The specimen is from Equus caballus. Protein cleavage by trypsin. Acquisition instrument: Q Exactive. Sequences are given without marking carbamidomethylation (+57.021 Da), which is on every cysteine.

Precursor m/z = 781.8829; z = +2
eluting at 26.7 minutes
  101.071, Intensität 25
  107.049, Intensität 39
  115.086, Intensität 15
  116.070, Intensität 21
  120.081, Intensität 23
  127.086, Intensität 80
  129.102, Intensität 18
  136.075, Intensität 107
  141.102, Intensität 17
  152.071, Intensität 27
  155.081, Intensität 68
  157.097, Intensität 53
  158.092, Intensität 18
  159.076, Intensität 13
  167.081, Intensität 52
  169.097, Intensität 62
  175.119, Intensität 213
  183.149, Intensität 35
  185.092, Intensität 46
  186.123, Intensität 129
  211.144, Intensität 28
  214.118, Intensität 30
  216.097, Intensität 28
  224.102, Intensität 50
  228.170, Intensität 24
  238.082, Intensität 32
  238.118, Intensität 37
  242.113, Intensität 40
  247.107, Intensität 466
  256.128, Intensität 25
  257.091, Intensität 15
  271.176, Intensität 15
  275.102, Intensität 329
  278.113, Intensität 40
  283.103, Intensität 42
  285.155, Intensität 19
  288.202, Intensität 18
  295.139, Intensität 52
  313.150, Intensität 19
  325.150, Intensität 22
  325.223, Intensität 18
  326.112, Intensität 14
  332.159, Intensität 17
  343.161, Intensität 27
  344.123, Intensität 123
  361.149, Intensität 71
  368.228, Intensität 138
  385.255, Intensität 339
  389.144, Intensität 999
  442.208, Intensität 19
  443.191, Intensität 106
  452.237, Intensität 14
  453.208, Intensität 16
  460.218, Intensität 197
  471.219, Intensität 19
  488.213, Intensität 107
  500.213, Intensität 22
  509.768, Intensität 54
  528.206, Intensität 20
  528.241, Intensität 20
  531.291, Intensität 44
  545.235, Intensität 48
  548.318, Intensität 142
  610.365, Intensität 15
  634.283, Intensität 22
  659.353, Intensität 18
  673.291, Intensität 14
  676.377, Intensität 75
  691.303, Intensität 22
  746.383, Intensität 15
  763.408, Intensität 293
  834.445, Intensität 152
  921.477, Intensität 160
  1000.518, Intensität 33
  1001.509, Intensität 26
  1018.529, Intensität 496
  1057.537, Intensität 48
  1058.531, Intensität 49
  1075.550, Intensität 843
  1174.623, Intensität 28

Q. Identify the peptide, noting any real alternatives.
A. [-17.0265]-QYNVGPSASQYPLR
Estimated confidence: 99%

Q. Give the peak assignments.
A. 175.119 y1, 288.202 y2, 385.255 y3, 548.318 y4, 676.377 y5, 763.408 y6, 834.445 y7, 921.477 y8, 1018.529 y9, 509.768 y9²⁺, 1075.550 y10, 1174.623 y11, 275.102 b2, 389.144 b3, 488.213 b4, 545.235 b5, 158.092 y1-NH3, 271.176 y2-NH3, 368.228 y3-NH3, 531.291 y4-NH3, 659.353 y5-NH3, 746.383 y6-NH3, 452.237 y8-H2O²⁺, 1000.518 y9-H2O, 1001.509 y9-NH3, 1057.537 y10-H2O, 1058.531 y10-NH3, 257.091 b2-H2O, 528.206 b5-NH3, 247.107 a2, 361.149 a3, 460.218 a4, 127.086 int. GP-CO, 129.102 int. VG-CO, 155.081 int. GP, 157.097 int. VG, 159.076 int. SA, 167.081 int. PS-H2O, 183.149 int. PL-CO, 185.092 int. PS, 186.123 int. NV-CO, 211.144 int. PL, 214.118 int. NV, 216.097 int. SQ, 224.102 int. GPS-H2O, 238.118 int. PSA-H2O, 242.113 int. GPS, 256.128 int. PSA, 278.113 int. YN, 313.150 int. GPSA, 343.161 int. PSAS, 471.219 int. PSASQ, 634.283 int. PSASQY, 101.071 Q immonium, 136.075 Y immonium

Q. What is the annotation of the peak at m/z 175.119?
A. m/z 175.119 represents y1, namely the last residue (R), charge 1+.